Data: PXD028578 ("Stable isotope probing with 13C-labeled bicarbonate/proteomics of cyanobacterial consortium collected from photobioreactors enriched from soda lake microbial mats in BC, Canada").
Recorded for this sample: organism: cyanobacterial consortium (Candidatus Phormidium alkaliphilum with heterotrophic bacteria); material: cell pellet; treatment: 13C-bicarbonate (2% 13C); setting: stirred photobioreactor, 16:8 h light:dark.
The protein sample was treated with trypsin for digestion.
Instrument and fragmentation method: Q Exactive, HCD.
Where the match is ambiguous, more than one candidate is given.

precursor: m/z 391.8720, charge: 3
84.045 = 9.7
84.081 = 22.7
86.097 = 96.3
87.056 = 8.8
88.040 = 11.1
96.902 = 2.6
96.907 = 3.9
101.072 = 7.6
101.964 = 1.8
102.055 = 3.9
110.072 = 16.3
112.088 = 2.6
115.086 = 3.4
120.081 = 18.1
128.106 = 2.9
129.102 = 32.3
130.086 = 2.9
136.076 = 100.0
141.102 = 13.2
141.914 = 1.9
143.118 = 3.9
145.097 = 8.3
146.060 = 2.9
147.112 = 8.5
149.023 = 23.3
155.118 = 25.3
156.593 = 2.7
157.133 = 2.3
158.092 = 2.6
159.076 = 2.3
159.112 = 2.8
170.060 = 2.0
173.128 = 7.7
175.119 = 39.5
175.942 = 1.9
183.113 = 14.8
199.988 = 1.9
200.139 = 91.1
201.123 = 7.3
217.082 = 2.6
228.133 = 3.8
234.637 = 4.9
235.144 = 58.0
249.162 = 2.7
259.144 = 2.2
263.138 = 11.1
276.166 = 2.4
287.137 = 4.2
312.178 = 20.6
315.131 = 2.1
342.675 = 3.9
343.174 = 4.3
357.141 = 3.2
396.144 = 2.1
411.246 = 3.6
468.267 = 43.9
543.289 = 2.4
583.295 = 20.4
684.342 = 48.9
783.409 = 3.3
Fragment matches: y1 at 175.119; y2 at 312.178; y2(2+) at 156.593; y3 at 411.246; y4 at 468.267; y4(2+) at 234.637; y5 at 583.295; y6 at 684.342; y6(2+) at 342.675; y7 at 783.409; b2 at 228.133; y1-NH3 at 158.092; a1 at 87.056; a2 at 200.139; internal VT-CO at 173.128; internal VT-H2O at 183.113; internal VT at 201.123; internal TD at 217.082; internal YV-CO at 235.144; internal YV at 263.138; immonium L/I at 86.097; immonium D at 88.040; immonium H at 110.072; immonium R-NH3 at 112.088; immonium Y at 136.076
Call: NIYVTDGVHR [high, 99%]
Molecular formula: C51H80N16O16
Precursor neutral mass: 1172.594 Da